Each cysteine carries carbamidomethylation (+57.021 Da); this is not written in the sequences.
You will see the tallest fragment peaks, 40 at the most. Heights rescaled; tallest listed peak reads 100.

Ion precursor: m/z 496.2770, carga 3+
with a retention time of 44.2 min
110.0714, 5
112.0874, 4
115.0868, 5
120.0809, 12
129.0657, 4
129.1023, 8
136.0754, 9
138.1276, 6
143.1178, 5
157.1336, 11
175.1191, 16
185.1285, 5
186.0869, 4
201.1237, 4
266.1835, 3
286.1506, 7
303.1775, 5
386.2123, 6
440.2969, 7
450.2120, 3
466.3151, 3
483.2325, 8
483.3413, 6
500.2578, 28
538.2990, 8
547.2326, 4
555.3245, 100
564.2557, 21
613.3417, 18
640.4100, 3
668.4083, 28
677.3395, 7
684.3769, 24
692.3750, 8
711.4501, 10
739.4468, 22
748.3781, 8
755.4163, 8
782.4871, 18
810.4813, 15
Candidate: RIGLDLAALNM(ox)QR
Match confidence: 99%
Lower-ranked matches: none
Modifications: oxidation on M11
Chemical formula: C62H111N21O19S
Monoisotopic mass: 1485.8086 Da
Source protein: Eosinophil peroxidase (Epx, D3ZSY4)
Peak assignments: 175.12 (y(1) +R); 303.18 (y(2) +Q); 450.21 (y(3) +M(ox)); 564.26 (y(4) +N); 677.34 (y(5) +L); 748.38 (y(6) +A); 440.30 (b(4)); 555.32 (b(5) +D); 668.41 (b(6) +L); 739.45 (b(7) +A); 810.48 (b(8) +A); 286.15 (y(2)-NH3); 386.21 (y(3)-CH4SO); 500.26 (y(4)-CH4SO); 547.23 (y(4)-NH3); 613.34 (y(5)-CH4SO); 684.38 (y(6)-CH4SO); 755.42 (y(7)-CH4SO); 538.30 (b(5)-NH3); 640.41 (a(6)); 711.45 (a(7)); 782.49 (a(8)); 157.13 (int. LA-CO); 185.13 (int. LA); 112.09 (imm. R-NH3)

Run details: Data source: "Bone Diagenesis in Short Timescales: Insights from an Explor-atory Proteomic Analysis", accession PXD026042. The material is from Rattus rattus. Bone decalcified in 10% formic acid; the insoluble pellet was extracted with guanidine hydrochloride, buffer-exchanged, reduced, alkylated, trypsin-digested and C18-desalted; nanoLC-MS/MS on a Q Exactive Plus with a top-10 DDA method. Cleaved with trypsin.